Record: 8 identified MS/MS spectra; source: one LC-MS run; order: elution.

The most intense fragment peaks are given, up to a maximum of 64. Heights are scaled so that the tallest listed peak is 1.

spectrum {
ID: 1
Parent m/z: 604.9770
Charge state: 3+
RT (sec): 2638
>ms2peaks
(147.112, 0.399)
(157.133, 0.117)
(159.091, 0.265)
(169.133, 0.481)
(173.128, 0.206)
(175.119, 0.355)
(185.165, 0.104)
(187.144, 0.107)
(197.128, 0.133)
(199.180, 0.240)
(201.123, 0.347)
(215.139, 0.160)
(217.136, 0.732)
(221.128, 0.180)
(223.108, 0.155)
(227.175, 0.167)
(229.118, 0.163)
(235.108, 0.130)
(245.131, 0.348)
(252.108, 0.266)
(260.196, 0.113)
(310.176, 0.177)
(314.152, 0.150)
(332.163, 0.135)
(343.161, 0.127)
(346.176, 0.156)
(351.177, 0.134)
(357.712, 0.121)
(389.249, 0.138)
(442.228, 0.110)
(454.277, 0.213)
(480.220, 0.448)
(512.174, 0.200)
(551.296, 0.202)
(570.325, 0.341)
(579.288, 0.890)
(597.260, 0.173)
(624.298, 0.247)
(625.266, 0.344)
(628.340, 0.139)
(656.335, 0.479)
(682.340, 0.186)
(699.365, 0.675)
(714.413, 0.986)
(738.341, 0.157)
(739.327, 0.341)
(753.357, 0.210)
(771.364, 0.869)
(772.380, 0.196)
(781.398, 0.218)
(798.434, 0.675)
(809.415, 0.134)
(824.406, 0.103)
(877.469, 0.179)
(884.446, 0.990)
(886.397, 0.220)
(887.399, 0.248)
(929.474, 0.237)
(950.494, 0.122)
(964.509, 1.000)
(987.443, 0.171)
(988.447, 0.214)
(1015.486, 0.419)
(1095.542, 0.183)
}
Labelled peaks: 147.112 y1 | 201.123 a2 | 229.118 b2 | 260.196 y2 | 343.161 internal LDN | 442.228 internal LDNV | 454.277 y4 | 551.296 y5-H2O | 656.335 y6 | 682.340 b6-NH3 | 699.365 b6 | 753.357 y7-H2O | 771.364 y7 | 798.434 b7 | 884.446 y8 | 929.474 b8 | 1015.486 y9
Ranking:
- DLKLDNVMLDSDGHIK (confidence 99%)
Chemical formula: C77H129N21O27S
Calculated mass: 1811.9087 Da
Precursor mass error: +0.2 ppm

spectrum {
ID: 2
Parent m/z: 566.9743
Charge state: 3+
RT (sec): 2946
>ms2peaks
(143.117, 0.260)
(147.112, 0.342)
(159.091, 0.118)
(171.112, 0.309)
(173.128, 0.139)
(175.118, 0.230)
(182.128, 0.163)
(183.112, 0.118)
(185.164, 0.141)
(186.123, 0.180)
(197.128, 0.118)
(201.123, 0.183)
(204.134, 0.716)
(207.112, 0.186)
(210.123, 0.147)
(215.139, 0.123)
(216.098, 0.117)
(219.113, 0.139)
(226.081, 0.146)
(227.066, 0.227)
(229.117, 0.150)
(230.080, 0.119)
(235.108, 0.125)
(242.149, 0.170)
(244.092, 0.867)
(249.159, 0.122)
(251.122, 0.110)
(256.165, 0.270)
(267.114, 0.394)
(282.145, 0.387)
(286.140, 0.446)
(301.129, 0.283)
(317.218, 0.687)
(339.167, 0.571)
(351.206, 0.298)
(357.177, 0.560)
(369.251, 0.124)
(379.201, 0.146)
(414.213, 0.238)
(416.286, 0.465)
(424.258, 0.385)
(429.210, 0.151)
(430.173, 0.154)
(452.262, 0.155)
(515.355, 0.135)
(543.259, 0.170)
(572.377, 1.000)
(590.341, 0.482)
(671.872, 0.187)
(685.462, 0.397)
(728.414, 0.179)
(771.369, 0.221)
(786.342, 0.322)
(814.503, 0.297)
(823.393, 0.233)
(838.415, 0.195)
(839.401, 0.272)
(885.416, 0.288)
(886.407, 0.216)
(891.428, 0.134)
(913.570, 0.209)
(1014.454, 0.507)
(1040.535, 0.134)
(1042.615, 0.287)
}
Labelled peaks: 143.117 internal LG-CO | 147.112 y1 | 171.112 internal LG | 186.123 y2-H2O | 201.123 internal EV-CO | 204.134 y2 | 216.098 a2 | 226.081 b2-H2O | 227.066 b2-NH3 | 229.117 internal EV | 242.149 internal QI | 244.092 b2 | 256.165 internal GVV | 301.129 internal YH | 317.218 y3 | 339.167 b3-H2O | 357.177 b3 | 369.251 internal LGVV | 414.213 internal IYH | 416.286 y4 | 430.173 internal YHE | 515.355 y5 | 543.259 internal IYHE | 572.377 y6 | 590.341 y11++ | 671.872 y12++ | 685.462 y7 | 728.414 y13++ | 786.342 b6 | 814.503 y8 | 885.416 b7 | 913.570 y9 | 1014.454 b8 | 1042.615 y10
Ranking:
- DQIYHEVELGVVIGK (confidence 99%)
Chemical formula: C77H123N19O24
Calculated mass: 1697.8988 Da
Precursor mass error: +1.3 ppm

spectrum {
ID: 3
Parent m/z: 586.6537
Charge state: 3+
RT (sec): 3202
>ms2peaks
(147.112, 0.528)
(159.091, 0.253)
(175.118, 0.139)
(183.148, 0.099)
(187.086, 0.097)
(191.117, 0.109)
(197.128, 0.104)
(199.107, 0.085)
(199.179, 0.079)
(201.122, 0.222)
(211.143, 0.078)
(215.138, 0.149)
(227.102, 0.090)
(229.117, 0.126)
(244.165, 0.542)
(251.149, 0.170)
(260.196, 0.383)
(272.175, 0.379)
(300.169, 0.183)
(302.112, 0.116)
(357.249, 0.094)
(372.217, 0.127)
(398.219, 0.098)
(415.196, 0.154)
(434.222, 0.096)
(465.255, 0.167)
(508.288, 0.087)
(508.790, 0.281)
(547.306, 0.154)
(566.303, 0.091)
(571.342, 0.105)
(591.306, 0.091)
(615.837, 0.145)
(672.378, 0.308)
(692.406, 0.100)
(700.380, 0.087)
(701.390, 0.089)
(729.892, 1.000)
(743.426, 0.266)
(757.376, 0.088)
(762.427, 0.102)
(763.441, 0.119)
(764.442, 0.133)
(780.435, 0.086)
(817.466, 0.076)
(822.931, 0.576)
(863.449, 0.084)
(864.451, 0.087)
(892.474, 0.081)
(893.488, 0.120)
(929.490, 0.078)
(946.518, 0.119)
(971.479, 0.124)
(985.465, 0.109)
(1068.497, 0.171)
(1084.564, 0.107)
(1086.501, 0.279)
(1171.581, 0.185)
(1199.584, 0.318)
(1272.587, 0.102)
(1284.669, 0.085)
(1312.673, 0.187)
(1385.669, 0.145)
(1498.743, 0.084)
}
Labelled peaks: 147.112 y1 | 159.091 imm W | 197.128 internal TI-H2O | 201.122 internal DI-CO | 215.138 internal TI | 229.117 internal DI | 260.196 y2 | 272.175 a2 | 300.169 b2 | 302.112 internal WD | 415.196 b3 | 508.790 y9++ | 566.303 y10++ | 615.837 y11++ | 672.378 y12++ | 729.892 y13++ | 822.931 y14++ | 1385.669 b12 | 1498.743 b13
Ranking:
- IWDIVDDREAATILK (confidence 99%)
Chemical formula: C79H128N20O25
Calculated mass: 1756.9359 Da
Precursor mass error: +1.9 ppm

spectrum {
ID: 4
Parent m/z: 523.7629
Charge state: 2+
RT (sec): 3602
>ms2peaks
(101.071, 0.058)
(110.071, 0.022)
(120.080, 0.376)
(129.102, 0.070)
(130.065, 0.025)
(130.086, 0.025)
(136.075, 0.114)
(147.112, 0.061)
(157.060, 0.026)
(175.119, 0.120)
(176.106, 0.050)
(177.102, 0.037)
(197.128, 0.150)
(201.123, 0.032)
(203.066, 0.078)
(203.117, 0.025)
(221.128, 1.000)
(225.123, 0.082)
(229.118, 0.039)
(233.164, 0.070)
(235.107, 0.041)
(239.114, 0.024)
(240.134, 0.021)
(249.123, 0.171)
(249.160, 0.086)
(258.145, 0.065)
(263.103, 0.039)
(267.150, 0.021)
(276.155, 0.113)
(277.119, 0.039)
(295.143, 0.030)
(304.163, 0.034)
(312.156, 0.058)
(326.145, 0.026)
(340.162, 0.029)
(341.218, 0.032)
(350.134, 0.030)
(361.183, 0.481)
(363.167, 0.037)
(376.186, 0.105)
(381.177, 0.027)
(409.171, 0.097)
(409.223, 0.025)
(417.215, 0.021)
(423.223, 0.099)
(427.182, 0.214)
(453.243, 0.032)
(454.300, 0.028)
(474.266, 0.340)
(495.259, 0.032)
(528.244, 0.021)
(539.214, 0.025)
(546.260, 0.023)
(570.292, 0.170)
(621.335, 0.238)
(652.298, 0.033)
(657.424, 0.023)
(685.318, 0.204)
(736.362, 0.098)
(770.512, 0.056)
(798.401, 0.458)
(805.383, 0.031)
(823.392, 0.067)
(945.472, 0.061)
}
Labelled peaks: 120.080 imm F | 129.102 y1-H2O | 130.086 y1-NH3 | 147.112 y1 | 201.123 internal LD-CO | 221.128 a2 | 229.118 internal LD | 235.107 internal DF-CO | 249.123 b2 | 258.145 y2-H2O | 263.103 internal DF | 267.150 internal FF-CO | 276.155 y2 | 277.119 internal FE | 295.143 internal FF | 376.186 internal FLD | 423.223 y3 | 539.214 internal DFFE | 570.292 y4 | 685.318 y5 | 798.401 y6 | 945.472 y7
Ranking:
- TFLDFFEK (confidence 99%)
Chemical formula: C52H71N9O14
Calculated mass: 1045.5120 Da
Precursor mass error: -0.8 ppm

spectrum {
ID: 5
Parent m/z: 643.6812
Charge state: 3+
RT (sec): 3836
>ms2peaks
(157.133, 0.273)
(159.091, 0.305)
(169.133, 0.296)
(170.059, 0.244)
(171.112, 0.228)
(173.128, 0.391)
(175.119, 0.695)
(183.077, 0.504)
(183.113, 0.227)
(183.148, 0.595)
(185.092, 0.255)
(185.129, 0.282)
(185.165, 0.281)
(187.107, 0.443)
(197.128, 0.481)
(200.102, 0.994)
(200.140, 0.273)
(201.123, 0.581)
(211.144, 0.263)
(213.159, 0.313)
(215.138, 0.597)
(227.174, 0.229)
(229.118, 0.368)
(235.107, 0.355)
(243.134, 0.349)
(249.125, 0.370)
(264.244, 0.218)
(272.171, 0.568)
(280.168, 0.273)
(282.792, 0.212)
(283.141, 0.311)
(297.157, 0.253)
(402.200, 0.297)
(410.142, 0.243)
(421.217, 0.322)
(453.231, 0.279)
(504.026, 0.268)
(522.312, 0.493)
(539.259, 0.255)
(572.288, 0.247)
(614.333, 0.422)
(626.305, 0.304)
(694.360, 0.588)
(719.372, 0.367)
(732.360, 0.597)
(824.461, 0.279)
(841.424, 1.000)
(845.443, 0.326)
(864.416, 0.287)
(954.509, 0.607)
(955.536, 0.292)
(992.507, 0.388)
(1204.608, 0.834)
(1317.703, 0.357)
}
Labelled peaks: 175.119 y1 | 183.077 b2-NH3 | 200.102 b2 | 272.171 y2 | 421.217 y7++ | 522.312 y4 | 694.360 y6 | 841.424 y7 | 954.509 y8 | 1204.608 y10 | 1317.703 y11
Ranking:
- AQELVALSYLFGDHLPR (confidence 99%)
Chemical formula: C89H137N23O25
Calculated mass: 1928.0156 Da
Precursor mass error: +3.2 ppm

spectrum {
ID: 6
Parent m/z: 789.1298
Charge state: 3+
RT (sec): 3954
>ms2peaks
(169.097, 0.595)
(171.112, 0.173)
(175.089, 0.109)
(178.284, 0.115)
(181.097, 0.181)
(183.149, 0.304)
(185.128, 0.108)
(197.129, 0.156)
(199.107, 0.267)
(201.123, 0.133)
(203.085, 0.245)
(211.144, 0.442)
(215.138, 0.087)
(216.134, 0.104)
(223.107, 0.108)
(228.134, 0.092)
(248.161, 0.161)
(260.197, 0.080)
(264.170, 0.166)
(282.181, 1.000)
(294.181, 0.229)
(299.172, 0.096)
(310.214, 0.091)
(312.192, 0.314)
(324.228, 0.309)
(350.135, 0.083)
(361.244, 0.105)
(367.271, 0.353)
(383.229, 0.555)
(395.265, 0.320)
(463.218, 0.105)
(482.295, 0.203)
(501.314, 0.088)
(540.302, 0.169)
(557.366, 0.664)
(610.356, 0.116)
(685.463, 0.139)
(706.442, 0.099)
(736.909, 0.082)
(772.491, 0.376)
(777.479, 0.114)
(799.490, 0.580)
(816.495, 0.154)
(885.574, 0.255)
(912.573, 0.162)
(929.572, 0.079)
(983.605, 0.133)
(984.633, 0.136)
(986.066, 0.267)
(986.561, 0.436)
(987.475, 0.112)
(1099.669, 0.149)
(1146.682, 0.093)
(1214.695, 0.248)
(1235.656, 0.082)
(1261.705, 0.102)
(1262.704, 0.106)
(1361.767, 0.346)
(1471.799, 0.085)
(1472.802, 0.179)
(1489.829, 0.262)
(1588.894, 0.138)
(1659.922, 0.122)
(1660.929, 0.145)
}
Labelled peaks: 169.097 b2 | 171.112 internal AV | 181.097 internal PT-H2O | 183.149 internal PL-CO | 185.128 internal IA | 197.129 internal PV | 199.107 internal PT | 201.123 internal IS | 211.144 internal PL | 215.138 internal TI | 216.134 internal SK | 228.134 internal VQ | 248.161 y2 | 264.170 b3-H2O | 282.181 b3 | 294.181 internal LPT-H2O | 299.172 internal AVQ | 310.214 internal PVL | 312.192 internal LPT | 324.228 internal PLL | 361.244 y3 | 367.271 a4 | 383.229 internal PTIA | 395.265 b4 | 482.295 internal PTIAV | 557.366 y5 | 610.356 internal PTIAVQ | 685.463 y6 | 706.442 b7 | 736.909 y13-NH3++ | 772.491 y7 | 777.479 b8 | 885.574 y8 | 984.633 y9 | 986.066 y18++ | 986.561 y18++ 13C | 1099.669 y10 | 1214.695 y11 | 1361.767 y12 | 1471.799 y13-H2O | 1472.802 y13-NH3 | 1489.829 y13 | 1588.894 y14 | 1659.922 y15 | 1660.929 y15 13C
Ranking:
- APLLPTIAVQFDDVISKPVLTK (confidence 99%)
Chemical formula: C111H185N25O31
Calculated mass: 2364.3668 Da
Precursor mass error: +0.3 ppm

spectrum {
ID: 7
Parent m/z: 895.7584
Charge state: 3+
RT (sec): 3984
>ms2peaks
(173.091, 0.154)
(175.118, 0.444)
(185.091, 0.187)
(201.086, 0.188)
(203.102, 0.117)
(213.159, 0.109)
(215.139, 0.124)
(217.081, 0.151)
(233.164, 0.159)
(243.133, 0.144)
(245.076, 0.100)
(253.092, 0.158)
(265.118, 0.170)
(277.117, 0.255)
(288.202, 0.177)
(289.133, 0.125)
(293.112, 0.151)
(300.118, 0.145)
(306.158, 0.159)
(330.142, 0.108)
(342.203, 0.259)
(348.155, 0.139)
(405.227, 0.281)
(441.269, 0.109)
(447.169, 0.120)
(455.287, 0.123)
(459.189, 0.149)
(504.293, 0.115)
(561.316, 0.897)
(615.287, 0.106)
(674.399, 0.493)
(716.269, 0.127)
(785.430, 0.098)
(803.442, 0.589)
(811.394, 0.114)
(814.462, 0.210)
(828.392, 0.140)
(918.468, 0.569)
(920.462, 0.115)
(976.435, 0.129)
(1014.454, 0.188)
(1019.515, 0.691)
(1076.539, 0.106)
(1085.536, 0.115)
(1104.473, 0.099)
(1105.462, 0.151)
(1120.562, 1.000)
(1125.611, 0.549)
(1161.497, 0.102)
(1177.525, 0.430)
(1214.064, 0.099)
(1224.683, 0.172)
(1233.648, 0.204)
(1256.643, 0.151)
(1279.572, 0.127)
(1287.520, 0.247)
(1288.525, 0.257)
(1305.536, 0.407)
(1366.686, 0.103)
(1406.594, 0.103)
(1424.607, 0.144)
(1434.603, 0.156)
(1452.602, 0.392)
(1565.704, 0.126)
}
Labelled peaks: 173.091 a2 | 175.118 y1 | 185.091 internal TT-H2O | 201.086 b2 | 203.102 internal TT | 215.139 internal IT | 217.081 internal TD | 243.133 internal EL | 245.076 internal DE | 253.092 internal DH | 277.117 internal FE | 289.133 y2-NH3 | 306.158 y2 | 330.142 b3-H2O | 348.155 b3 | 405.227 y3 | 447.169 internal TTDE | 459.189 b4-H2O | 504.293 y4 | 561.316 y5 | 674.399 y6 | 785.430 y7-H2O | 803.442 y7 | 918.468 y8 | 1019.515 y9 | 1120.562 y10 | 1233.648 y11 | 1287.520 b12-H2O | 1288.525 b12-H2O 13C | 1305.536 b12 | 1424.607 a13 | 1434.603 b13-H2O | 1452.602 b13
Ranking:
- EAFELFDHDGSGFITTDEIGVVMR (confidence 99%)
Chemical formula: C119H177N29O40S
Calculated mass: 2684.2428 Da
Precursor mass error: +3.9 ppm

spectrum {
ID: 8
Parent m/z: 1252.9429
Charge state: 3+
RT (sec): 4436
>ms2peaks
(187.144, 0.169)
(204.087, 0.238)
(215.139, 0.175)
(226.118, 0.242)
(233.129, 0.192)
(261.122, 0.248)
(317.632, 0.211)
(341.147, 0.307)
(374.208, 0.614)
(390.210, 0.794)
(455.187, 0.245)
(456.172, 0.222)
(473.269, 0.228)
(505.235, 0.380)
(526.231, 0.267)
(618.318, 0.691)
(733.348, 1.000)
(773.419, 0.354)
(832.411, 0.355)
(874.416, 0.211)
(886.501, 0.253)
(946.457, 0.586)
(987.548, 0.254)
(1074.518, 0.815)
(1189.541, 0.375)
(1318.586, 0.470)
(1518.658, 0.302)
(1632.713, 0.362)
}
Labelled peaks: 187.144 a2 | 215.139 b2 | 226.118 internal PQ | 233.129 internal PY-CO | 261.122 internal PY | 341.147 internal DPQ | 374.208 internal LPY | 390.210 y3 | 455.187 internal PQDN | 456.172 internal DPQD | 505.235 y4 | 618.318 y5 | 733.348 y6 | 832.411 y7 | 946.457 y8 | 987.548 b9 | 1074.518 y10 | 1189.541 y11 | 1318.586 y12 | 1518.658 y14 | 1632.713 y15
Ranking:
- TLPYLVSNVIELLDVDPQDNAEEDGANVDLDSQR (confidence 90%)
Chemical formula: C160H254N42O62
Calculated mass: 3755.8014 Da
Precursor mass error: +1.5 ppm

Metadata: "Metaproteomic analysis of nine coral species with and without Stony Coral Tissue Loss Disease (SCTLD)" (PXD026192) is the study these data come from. Experimental condition: organism: Dichocoenia stokesii; material: coral nubbin (tissue with skeleton). Proteins were subjected to digestion with trypsin. These spectra were measured on Orbitrap Fusion Lumos.